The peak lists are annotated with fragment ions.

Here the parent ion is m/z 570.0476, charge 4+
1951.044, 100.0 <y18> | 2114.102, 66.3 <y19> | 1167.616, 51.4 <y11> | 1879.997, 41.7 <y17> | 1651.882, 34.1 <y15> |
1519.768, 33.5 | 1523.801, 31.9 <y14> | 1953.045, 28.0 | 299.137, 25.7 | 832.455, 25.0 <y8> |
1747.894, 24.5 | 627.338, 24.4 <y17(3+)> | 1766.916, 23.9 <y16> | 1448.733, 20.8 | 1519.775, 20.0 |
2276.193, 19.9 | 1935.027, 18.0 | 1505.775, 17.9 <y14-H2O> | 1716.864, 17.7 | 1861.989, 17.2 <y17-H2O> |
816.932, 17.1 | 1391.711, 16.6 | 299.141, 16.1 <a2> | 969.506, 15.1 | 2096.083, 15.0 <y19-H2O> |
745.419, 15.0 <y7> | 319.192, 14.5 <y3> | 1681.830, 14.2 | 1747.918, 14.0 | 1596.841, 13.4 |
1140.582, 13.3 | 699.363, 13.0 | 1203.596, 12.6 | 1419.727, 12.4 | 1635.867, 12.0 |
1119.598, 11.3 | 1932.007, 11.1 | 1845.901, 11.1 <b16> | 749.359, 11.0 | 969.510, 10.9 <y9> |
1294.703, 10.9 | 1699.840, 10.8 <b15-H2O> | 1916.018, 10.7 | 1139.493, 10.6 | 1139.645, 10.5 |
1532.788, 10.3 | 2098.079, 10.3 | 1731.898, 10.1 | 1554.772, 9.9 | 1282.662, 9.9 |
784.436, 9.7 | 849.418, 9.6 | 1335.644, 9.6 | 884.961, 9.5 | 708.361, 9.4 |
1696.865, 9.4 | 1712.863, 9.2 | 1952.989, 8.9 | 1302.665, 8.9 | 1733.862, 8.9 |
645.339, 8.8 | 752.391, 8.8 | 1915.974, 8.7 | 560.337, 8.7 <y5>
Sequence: YYALDKNNKPTHSNAQITAK
Certainty: 99%
Mass error: +2.8 ppm
Explained intensity: 47%
Order not shown by the fragments: N7-K9, P10-T11, N14-A15, T18-K20

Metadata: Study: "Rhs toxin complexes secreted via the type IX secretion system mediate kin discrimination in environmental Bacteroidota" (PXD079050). The sample originates from Chryseobacterium nematophagum. The sample: material: culture supernatant (secreted proteins); time: overnight culture; extract: TCA precipitation. Peptides were produced with trypsin as the protease. Source instrument: timsTOF HT.